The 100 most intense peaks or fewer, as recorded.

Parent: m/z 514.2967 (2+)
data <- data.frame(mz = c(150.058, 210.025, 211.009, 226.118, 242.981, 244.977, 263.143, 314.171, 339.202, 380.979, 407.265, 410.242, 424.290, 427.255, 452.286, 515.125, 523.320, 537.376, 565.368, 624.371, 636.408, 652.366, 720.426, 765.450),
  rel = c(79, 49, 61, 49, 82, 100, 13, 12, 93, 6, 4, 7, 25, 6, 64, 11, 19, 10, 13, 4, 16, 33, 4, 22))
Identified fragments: y1 +M 150.058 | y2 +I 263.143 | b3 +IPQ 339.202 | b4 +L 452.286 | b5 +I 565.368 | b6 +A 636.408 | b7 +E 765.450 | a4 424.290 | a5 537.376 | int IAE 314.171 | int LIAE 427.255 | int PQLIA 523.320 | int PQLIAE 652.366
What it could be: {"IPQLIAEIM": "99%"}
Share of listed intensity explained: 52%
Cleavages seen: 6 of 8
Organism: Salmo salar
Neutral mass: 1026.579 Da
Residues the ladder does not order: I1-Q3

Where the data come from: The sample comes from Salmo salar. Recorded for this sample: material: blood plasma. enzyme=trypsin. Instrument = Q Exactive.